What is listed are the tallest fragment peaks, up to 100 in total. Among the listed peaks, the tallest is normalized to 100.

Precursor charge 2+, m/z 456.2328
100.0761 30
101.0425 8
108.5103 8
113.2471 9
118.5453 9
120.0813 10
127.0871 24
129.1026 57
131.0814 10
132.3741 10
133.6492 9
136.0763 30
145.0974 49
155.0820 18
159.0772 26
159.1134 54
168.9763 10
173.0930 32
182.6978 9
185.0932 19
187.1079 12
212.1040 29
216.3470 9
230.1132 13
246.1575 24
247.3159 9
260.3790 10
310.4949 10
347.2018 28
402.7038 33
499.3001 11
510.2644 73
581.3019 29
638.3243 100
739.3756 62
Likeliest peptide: ATTGAYTGR(+14.02) - fairly confident, 85%; or other - doubtful, 15%
Modifications: methylation on R9; Formula: C38H62N12O14; Monoisotopic mass: 910.4508 Da; Precursor error: +0.2 ppm; Intensity explained: 59%; Bond coverage: 6 of 8; Source protein: Phosphoenolpyruvate carboxykinase (ATP) (pckA, P54418); Location: 48-56; Species: Bacillus subtilis; Observed mass: 910.451 Da; Stretches of unproven order: A1-T2, G8-R9
Fragment assignments:
  131.0814 int TG-28
  136.0763 immonium Y
  145.0974 a2
  155.0820 b2-18
  159.0772 int TG
  173.0930 b2
  212.1040 int TGA-18
  230.1132 int TGA
  246.1575 y2
  347.2018 y3
  510.2644 y4
  581.3019 y5
  638.3243 y6
  739.3756 y7

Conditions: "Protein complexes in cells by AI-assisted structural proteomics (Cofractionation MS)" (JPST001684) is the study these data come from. The sample comes from Bacillus subtilis subsp. subtilis str. 168. Sample details: strain: 168. Cleaved with trypsin. The peptides were measured on Q Exactive.